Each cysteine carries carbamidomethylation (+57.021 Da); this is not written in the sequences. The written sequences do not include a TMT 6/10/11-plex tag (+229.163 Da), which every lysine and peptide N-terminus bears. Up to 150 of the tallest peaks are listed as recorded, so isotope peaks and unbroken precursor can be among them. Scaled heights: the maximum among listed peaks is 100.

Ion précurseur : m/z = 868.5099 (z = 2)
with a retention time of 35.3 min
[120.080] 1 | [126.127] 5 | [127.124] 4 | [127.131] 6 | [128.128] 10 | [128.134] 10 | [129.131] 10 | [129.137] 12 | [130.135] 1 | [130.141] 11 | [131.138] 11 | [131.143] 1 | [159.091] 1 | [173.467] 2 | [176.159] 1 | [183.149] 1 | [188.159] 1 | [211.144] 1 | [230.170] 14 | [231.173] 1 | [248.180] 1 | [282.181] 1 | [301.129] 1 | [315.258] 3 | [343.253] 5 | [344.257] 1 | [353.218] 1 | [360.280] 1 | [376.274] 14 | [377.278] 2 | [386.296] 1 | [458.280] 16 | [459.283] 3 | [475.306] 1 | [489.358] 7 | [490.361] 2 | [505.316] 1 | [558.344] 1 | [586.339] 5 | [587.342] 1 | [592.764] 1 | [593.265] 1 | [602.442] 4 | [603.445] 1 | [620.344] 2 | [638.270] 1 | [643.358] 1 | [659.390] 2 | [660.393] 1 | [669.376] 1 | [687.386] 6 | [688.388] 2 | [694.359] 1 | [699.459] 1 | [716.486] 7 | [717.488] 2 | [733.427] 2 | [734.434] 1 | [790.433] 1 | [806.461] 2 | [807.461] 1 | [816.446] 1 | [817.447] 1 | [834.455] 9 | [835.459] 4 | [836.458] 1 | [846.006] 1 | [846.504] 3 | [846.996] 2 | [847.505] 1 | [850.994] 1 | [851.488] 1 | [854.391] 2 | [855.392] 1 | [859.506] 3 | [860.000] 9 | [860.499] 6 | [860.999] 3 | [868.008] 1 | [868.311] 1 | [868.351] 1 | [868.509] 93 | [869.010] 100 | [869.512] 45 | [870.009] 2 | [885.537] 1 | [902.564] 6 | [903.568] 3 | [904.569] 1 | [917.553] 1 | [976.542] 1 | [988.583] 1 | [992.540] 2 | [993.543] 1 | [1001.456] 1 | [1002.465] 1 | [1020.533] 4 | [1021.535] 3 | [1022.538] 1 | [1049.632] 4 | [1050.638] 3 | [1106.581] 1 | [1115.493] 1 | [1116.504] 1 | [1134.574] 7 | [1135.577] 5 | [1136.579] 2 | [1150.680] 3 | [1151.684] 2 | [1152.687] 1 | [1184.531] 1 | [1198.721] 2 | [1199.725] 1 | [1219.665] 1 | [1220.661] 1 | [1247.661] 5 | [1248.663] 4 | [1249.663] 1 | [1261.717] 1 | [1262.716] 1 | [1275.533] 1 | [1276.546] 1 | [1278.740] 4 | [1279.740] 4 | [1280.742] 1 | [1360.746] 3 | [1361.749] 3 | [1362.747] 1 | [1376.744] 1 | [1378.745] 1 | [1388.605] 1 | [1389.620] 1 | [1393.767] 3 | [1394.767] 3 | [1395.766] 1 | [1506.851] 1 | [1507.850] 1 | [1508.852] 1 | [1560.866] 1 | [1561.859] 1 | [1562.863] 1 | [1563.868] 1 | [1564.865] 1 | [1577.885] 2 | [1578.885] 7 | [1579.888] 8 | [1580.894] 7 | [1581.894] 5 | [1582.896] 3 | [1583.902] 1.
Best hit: LDQTFWNLLK
Probability correct: 0.99
Mods: only the fixed ones
Elemental formula: C77[13C]8H132N16[15N]2O20
Intensity explained: 87%
Bond coverage: 9 of 9
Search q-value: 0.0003
Protein: Glucanase (CTHT_0042000, G0SAE6)
Residues: 51-60
Organism: Chaetomium thermophilum
Measured neutral mass: 1735.005 Da
Order taken from the database: none
Annotation: 120.080 = imm F; 126.127 = reporter; 127.124 = reporter; 127.131 = reporter; 128.128 = reporter; 128.134 = reporter; 129.131 = reporter; 129.137 = reporter; 130.135 = reporter; 130.141 = reporter; 131.138 = reporter; 131.143 = reporter; 159.091 = imm W; 230.170 = cleaved tag; 231.173 = cleaved tag 13C; 301.129 = internal-WN; 315.258 = a(1); 343.253 = b(1); 344.257 = b(1) 13C; 376.274 = y(1); 377.278 = y(1) 13C; 458.280 = b(2); 459.283 = b(2) 13C; 489.358 = y(2); 490.361 = y(2) 13C; 558.344 = a(3); 586.339 = b(3); 587.342 = b(3) 13C; 602.442 = y(3); 603.445 = y(3) 13C; 659.390 = a(4); 660.393 = a(4) 13C; 669.376 = b(4)-H2O; 687.386 = b(4); 688.388 = b(4) 13C; 699.459 = y(4)-NH3; 716.486 = y(4); 717.488 = y(4) 13C; 806.461 = a(5); 807.461 = a(5) 13C; 816.446 = b(5)-H2O; 817.447 = b(5)-H2O 13C; 834.455 = b(5); 835.459 = b(5) 13C; 836.458 = b(5) 13C2; 859.506 = precursor-H2O++; 860.000 = precursor-NH3++; 860.499 = precursor-NH3++ 13C; 860.999 = precursor-NH3++ 13C2; 868.509 = precursor++; 869.010 = precursor++ 13C; 869.512 = precursor++ 13C2; 870.009 = precursor++ 13C3; 885.537 = y(5)-NH3; 902.564 = y(5); 903.568 = y(5) 13C; 904.569 = y(5) 13C2; 992.540 = a(6); 993.543 = a(6) 13C; 1020.533 = b(6); 1021.535 = b(6) 13C; 1022.538 = b(6) 13C2; 1049.632 = y(6); 1050.638 = y(6) 13C; 1106.581 = a(7); 1134.574 = b(7); 1135.577 = b(7) 13C; 1136.579 = b(7) 13C2; 1150.680 = y(7); 1151.684 = y(7) 13C; 1152.687 = y(7) 13C2; 1219.665 = a(8); 1220.661 = a(8) 13C; 1247.661 = b(8); 1248.663 = b(8) 13C; 1249.663 = b(8) 13C2; 1261.717 = y(8)-NH3; 1262.716 = y(8)-NH3 13C; 1278.740 = y(8); 1279.740 = y(8) 13C; 1280.742 = y(8) 13C2; 1360.746 = b(9); 1361.749 = b(9) 13C; 1362.747 = b(9) 13C2; 1376.744 = y(9)-NH3; 1393.767 = y(9); 1394.767 = y(9) 13C; 1395.766 = y(9) 13C2

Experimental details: The biological material was derived from Thermochaetoides thermophila. Conditions of this sample: strain: CGMCC 3.17990; material: mycelium; medium: CCM medium; time: 3 days growth; temperature: 30, 50 and 55 °C mixed in one TMT set; fraction: 8. Proteolysis was carried out with trypsin. For these measurements the instrument was Q Exactive Plus and fragmentation was done by HCD.